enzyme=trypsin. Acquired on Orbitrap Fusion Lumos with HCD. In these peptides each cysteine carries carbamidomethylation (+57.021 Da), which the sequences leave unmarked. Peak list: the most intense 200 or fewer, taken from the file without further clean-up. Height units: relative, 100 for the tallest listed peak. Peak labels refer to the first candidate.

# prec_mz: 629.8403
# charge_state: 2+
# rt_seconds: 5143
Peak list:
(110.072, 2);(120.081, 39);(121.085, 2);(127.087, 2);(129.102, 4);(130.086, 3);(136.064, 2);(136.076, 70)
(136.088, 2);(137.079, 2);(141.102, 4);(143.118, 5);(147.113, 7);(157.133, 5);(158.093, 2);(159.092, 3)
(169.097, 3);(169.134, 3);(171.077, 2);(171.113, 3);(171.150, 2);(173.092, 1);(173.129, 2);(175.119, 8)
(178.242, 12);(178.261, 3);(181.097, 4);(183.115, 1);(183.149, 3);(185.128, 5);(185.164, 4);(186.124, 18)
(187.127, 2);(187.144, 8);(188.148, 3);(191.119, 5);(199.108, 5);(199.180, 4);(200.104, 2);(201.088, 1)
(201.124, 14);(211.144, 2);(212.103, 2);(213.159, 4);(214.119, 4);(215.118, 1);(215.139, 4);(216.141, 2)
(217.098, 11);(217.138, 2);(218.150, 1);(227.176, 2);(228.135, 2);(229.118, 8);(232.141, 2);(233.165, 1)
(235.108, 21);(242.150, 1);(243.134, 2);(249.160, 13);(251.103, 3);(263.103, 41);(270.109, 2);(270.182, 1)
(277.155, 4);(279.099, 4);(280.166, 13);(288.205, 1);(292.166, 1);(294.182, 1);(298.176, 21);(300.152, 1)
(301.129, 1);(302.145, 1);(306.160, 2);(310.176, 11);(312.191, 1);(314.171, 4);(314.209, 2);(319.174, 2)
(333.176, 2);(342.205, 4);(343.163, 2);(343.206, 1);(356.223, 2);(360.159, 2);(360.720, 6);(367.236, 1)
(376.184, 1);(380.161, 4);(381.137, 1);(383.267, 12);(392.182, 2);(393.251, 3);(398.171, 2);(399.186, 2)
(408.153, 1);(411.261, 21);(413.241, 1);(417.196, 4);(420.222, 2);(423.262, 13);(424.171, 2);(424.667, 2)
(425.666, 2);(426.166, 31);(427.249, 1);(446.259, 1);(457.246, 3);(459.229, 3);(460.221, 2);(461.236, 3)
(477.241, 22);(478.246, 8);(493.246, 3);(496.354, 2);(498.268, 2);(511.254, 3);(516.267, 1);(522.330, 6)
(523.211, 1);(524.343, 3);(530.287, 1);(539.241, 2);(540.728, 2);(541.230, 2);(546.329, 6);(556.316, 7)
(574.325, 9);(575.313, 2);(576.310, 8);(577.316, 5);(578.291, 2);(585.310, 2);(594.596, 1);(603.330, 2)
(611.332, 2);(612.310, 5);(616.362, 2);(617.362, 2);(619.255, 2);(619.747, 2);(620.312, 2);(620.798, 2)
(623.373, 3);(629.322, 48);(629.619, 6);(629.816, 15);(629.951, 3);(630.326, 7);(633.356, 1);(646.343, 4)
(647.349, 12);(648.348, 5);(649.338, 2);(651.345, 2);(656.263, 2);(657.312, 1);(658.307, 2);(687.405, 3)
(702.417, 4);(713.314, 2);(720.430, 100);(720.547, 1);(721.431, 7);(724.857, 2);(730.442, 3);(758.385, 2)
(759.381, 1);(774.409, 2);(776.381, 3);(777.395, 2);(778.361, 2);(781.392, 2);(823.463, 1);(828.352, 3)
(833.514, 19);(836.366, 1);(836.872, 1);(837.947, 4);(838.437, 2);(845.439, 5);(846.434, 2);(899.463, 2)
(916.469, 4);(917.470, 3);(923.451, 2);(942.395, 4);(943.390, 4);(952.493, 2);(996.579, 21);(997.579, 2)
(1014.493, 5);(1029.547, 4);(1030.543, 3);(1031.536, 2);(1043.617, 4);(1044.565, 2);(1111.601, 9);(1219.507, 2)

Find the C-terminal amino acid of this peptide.
Lysine [K].

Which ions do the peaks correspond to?
y1 = 147.113, y2 = 310.176, y3 = 423.262, y4 = 522.330, y5 = 623.373, y5^2 = 312.191, y6 = 720.430, y6^2 = 360.720, y7 = 833.514, y8 = 996.579, y9 = 1111.601, b2 = 263.103, b3 = 426.166, y1-18 = 129.102, y1-17 = 130.086, y2-18 = 292.166, y6-18 = 702.417, b3-18 = 408.153, a2 = 235.108, a3 = 398.171, internal-PT-28 = 171.113, internal-TV-28 = 173.129, internal-PT-18 = 181.097, internal-TV-18 = 183.115, internal-LP-28 = 183.149, internal-VI-28 = 185.164, internal-PT = 199.108, internal-TV = 201.124, internal-LP = 211.144, internal-VI = 213.159, internal-YL-28 = 249.160, internal-DY-28 = 251.103, internal-YL = 277.155, internal-DY = 279.099, internal-PTV-18 = 280.166, internal-PTV = 298.176, internal-TVI = 314.209, internal-DYL = 392.182, internal-LPTV = 411.261, internal-PTVIY = 574.325, Imm-F = 120.081, Imm-Y = 136.076, Imm-F isotope = 121.085, Imm-Y isotope = 137.079, y6 isotope = 721.431, y8 isotope = 997.579

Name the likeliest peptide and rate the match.
FDYLPTVIYK - high

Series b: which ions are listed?
b2 and b3.

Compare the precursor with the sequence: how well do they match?
Taking 629.8395 as the calculated m/z, the error equals +1.2 ppm.